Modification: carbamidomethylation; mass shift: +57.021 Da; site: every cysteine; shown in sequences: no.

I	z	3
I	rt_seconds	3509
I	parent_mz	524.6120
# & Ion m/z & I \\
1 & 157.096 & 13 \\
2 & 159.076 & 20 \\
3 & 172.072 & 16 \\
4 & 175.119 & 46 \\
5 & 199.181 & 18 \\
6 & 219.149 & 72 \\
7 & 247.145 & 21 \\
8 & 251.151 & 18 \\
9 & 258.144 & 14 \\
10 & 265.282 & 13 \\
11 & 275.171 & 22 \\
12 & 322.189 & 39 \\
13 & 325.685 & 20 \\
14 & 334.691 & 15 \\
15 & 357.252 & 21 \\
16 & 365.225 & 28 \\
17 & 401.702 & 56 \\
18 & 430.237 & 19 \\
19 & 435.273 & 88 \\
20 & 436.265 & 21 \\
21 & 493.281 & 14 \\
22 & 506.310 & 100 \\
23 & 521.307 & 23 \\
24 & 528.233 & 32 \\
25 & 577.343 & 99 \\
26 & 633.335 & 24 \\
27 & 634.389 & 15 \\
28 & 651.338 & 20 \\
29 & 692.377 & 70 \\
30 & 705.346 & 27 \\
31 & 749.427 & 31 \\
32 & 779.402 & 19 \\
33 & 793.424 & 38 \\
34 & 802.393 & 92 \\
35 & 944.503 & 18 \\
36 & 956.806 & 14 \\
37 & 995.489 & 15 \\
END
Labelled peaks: {"175.119": "y1 +R", "322.189": "y2 +F", "435.273": "y3 +L", "506.310": "y4 +A", "577.343": "y5 +A", "692.377": "y6 +D", "793.424": "y7 +T", "493.281": "b4", "247.145": "b4(2+)", "651.338": "b6 +GT", "779.402": "b7 +Q", "995.489": "b9 +TD", "633.335": "b6-H2O", "199.181": "a2", "159.076": "GT internal", "251.151": "LH internal"}
Top candidate: ILHEGTQTDAALFR (confidence 0.99)
Modifications: none; Chemical formula: C69H110N20O22; Calculated mass: 1570.8104 Da; Matched intensity: 53%; Neutral mass: 1570.814 Da

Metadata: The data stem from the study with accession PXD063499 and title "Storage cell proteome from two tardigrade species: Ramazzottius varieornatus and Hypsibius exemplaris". The study covers Ramazzottius varieornatus and Hypsibius exemplaris. The sample: material: storage cells; treatment: starved 48 h. The protein sample was treated with trypsin for digestion. Acquired on Orbitrap Exploris 480 with HCD.